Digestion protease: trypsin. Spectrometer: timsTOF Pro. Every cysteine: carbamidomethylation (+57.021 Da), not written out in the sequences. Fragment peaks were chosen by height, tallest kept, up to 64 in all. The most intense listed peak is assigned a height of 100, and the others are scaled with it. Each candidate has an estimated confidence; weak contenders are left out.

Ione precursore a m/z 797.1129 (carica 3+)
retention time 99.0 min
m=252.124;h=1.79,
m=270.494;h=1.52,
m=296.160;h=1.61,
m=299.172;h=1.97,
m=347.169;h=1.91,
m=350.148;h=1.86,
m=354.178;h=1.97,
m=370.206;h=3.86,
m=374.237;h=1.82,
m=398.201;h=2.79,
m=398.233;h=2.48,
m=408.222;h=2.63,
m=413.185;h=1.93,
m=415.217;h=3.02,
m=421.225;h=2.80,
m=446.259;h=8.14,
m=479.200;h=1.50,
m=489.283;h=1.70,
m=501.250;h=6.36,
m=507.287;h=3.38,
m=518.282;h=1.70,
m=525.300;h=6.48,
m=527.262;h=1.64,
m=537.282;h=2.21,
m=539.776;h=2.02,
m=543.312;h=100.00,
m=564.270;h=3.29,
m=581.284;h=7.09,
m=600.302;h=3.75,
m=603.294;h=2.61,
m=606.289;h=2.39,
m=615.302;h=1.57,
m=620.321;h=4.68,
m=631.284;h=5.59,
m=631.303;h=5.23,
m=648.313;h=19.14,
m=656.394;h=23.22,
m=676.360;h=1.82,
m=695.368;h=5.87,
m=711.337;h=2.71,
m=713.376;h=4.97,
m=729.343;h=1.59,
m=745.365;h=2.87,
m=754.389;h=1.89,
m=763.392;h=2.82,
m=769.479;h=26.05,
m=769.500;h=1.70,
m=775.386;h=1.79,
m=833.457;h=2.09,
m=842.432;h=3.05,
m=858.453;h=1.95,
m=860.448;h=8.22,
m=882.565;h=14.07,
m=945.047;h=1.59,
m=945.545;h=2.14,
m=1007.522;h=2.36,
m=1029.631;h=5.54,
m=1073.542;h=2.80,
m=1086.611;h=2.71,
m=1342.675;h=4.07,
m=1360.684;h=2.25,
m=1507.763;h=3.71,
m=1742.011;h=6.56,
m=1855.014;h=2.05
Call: AQVAMFPLSGASSLFILLPPTTK (confidence 0.50) or AQVAMFPLSGASSLFLLLPPTTK (confidence 0.50)
Mass alone cannot separate the I and L versions.
Neutral mass: 2388.317 Da
Annotated peaks, taking the likeliest candidate:
- int(PPT), 296.160
- b3, 299.172
- b4, 370.206
- y4, 446.259
- b5, 501.250
- y5-H2O, 525.300
- y5, 543.312
- a6, 620.321
- b6-NH3, 631.284
- b6, 648.313
- y6, 656.394
- b7, 745.365
- y7, 769.479
- b8, 858.453
- y8, 882.565
- y18²⁺, 945.047
- y18²⁺ 13C, 945.545
- y9, 1029.631
- b11, 1073.542
- y21-H2O²⁺, 1086.611
- b14-H2O, 1342.675
- b14, 1360.684
- b15, 1507.763
- y17, 1742.011